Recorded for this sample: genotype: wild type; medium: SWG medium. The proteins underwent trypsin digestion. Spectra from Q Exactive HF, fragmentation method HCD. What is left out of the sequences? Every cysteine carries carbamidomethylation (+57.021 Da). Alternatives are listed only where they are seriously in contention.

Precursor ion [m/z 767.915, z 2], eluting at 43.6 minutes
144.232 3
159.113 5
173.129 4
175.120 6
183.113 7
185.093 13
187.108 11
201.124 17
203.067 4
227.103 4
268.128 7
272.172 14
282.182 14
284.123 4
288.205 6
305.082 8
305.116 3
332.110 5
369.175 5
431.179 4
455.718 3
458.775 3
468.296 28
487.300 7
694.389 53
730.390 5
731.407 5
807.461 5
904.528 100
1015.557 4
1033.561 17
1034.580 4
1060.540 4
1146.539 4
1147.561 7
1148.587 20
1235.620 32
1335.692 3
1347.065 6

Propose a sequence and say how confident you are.
LSVSDEPLPEPVPR
Confidence in the match: 99%

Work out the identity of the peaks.
159.113 is internal SV-CO; 173.129 is a2; 175.120 is y1; 183.113 is b2-H2O; 187.108 is internal SV; 201.124 is b2; 203.067 is internal SD; 227.103 is internal EP; 272.172 is y2; 282.182 is b3-H2O; 332.110 is internal SDE; 431.179 is internal VSDE; 468.296 is y4; 694.389 is y6; 807.461 is y7; 904.528 is y8; 1015.557 is y9-H2O; 1033.561 is y9; 1148.587 is y10; 1235.620 is y11

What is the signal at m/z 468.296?
The ion at m/z 468.296 is y4, corresponding to the last 4 residues (PVPR), charge 1+.

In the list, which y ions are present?
y1, y2, y4, y6, y7, y8, y9, y10 and y11.